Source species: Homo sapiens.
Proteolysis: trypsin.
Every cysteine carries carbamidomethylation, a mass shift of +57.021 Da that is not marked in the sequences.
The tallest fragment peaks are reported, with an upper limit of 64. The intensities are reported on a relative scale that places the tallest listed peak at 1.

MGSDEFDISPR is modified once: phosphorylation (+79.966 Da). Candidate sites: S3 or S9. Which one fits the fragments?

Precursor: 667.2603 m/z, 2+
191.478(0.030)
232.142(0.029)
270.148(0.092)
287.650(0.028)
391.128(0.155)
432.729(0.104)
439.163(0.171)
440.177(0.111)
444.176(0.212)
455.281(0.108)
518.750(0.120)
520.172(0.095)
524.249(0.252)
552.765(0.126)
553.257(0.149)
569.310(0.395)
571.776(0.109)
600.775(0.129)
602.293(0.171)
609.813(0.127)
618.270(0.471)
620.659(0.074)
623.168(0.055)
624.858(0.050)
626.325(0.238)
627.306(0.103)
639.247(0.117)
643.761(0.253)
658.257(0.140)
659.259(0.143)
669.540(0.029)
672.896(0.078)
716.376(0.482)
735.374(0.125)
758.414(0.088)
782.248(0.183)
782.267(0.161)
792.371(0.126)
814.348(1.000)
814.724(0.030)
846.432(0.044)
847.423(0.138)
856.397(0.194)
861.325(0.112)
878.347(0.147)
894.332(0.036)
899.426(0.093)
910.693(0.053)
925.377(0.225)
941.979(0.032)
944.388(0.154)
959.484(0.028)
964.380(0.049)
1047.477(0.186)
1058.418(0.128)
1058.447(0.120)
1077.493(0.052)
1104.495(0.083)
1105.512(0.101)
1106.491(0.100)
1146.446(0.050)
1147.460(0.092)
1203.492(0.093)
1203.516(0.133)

With the modification at S9, the peptide reads MGSDEFDIS(+79.97)PR. b4 at 391.128, b7 at 782.267 and y6 at 814.348 can be matched with the modification on S9, but not with it on S3.

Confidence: 99%
Peak labels: 814.348 y6; 716.376 y6-H3PO4; 618.270 p-H3PO4^2; 569.310 y5-H3PO4; 925.377 y7-H2O; 1047.477 y9-H3PO4; 782.267 b7; 391.128 b4; 658.257 p-H2O^2; 1058.418 y8; 520.172 b5; 1104.495 y10-H3PO4; 964.380 b9-H3PO4